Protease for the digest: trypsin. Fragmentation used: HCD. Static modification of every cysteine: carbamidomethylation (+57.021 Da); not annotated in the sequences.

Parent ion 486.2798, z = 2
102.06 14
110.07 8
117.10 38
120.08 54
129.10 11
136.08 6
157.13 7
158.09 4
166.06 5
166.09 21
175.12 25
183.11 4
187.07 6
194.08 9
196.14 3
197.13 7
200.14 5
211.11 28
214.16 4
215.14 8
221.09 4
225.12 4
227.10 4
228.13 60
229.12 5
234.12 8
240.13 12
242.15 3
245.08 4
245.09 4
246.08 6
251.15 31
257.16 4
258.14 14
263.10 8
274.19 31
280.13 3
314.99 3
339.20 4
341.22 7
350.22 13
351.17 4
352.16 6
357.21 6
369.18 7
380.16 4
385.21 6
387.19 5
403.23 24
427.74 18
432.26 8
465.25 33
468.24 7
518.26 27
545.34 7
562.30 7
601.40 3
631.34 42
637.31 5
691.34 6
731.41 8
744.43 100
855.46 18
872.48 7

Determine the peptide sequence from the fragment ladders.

Precursor m/z = 486.2798, charge = 2+, neutral mass = 970.545 Da.

y ladder, read from the C-terminal end, beginning with water plus a proton (19.018):
y1 175.12: +156.10 = R
y2 274.19: +99.07 = V
y3 403.23: +129.04 = E
y4 518.26: +115.03 = D
y5 631.34: +113.08 = L/I
y6 744.43: +113.09 = L/I
y7 872.48: +128.05 = Q
Between the last y ion and the whole peptide (MH+): 99.07 = V

b series, N-terminal end first, starting from the mass of a proton (1.007):
b2 228.13: +227.12 = possibly A + R, or L/I + N, or Q + V
b3 341.22: +113.09 = L/I

The matched peptide reads VQLLDEVR and has a calculated mass of 970.545 Da. The masses do not tell L from I, so that choice is not read from the ladders.

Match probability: 99%
Fragment assignments: 102.06 -> imm(E) | 158.09 -> y1-17 | 175.12 -> y1 | 200.14 -> a2 | 211.11 -> b2-17 | 214.16 -> internal QL-28 | 228.13 -> b2 | 229.12 -> internal LD | 242.15 -> internal QL | 245.08 -> internal DE | 257.16 -> y2-17 | 274.19 -> y2 | 341.22 -> b3 | 403.23 -> y3 | 427.74 -> y7-18^2 | 518.26 -> y4 | 631.34 -> y5 | 744.43 -> y6 | 855.46 -> y7-17 | 872.48 -> y7